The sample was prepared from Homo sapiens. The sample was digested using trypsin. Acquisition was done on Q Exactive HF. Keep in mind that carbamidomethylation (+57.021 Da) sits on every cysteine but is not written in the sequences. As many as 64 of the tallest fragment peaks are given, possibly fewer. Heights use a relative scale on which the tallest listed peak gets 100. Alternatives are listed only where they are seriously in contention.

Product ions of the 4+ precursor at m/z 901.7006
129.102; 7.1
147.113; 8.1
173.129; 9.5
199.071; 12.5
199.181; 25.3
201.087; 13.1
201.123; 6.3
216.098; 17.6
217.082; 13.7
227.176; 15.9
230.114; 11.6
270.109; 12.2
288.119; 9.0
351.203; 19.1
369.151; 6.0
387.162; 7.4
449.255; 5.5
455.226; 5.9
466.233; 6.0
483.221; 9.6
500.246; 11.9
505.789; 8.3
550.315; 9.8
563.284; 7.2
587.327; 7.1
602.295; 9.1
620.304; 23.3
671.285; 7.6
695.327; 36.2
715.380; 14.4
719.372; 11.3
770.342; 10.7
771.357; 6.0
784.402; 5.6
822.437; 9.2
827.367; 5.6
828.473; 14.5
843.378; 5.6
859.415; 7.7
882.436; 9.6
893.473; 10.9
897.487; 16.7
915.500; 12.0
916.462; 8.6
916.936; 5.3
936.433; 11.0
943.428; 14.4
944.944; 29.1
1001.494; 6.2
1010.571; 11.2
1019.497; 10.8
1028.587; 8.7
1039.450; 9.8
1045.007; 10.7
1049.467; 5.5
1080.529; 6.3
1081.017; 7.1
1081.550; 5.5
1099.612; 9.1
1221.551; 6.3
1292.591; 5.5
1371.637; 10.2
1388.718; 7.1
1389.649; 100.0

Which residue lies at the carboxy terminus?
Lysine, K.

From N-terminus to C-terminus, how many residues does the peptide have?
Its length is 34 residues.

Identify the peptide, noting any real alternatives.
1. LITQMQLSLAESEASLGNTNIPASDHYVGPN[Deamidated]GFK	0.98

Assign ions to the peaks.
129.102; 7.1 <y1-H2O>
147.113; 8.1 <y1>
173.129; 9.5 <internal LS-CO>
199.071; 12.5 <internal ES-H2O>
199.181; 25.3 <a2>
201.087; 13.1 <internal AE>
201.123; 6.3 <internal LS>
216.098; 17.6 <internal NT>
217.082; 13.7 <internal ES>
227.176; 15.9 <b2>
230.114; 11.6 <internal TQ>
270.109; 12.2 <internal GPN[Deamidated]>
288.119; 9.0 <internal AES>
351.203; 19.1 <y3>
369.151; 6.0 <?>
387.162; 7.4 <internal GNTN>
449.255; 5.5 <?>
455.226; 5.9 <?>
466.233; 6.0 <y4>
483.221; 9.6 <?>
500.246; 11.9 <?>
505.789; 8.3 <?>
550.315; 9.8 <?>
563.284; 7.2 <y5>
587.327; 7.1 <b5>
602.295; 9.1 <?>
620.304; 23.3 <y6>
671.285; 7.6 <?>
695.327; 36.2 <y13++>
715.380; 14.4 <b6>
719.372; 11.3 <y7>
770.342; 10.7 <?>
771.357; 6.0 <?>
784.402; 5.6 <?>
822.437; 9.2 <?>
827.367; 5.6 <?>
828.473; 14.5 <b7>
843.378; 5.6 <?>
859.415; 7.7 <y16++>
882.436; 9.6 <y8>
893.473; 10.9 <?>
897.487; 16.7 <b8-H2O>
915.500; 12.0 <b8>
916.462; 8.6 <?>
916.936; 5.3 <?>
936.433; 11.0 <y18-NH3++>
943.428; 14.4 <?>
944.944; 29.1 <y18++>
1001.494; 6.2 <y19++>
1010.571; 11.2 <b9-H2O>
1019.497; 10.8 <y9>
1028.587; 8.7 <b9>
1039.450; 9.8 <?>
1045.007; 10.7 <y20++>
1049.467; 5.5 <?>
1080.529; 6.3 <y21++>
1081.017; 7.1 <?>
1081.550; 5.5 <?>
1099.612; 9.1 <b10>
1221.551; 6.3 <y11>
1292.591; 5.5 <y12>
1371.637; 10.2 <y13-H2O>
1388.718; 7.1 <?>
1389.649; 100.0 <y13>

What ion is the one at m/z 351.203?
The signal at m/z 351.203 is annotated y3: the last 3 residues (GFK), charge 1+.

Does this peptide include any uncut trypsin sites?
None were missed.

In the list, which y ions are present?
y1, y3, y4, y5, y6, y7, y8, y9, y11, y12, y13, y16, y18, y19, y20 and y21.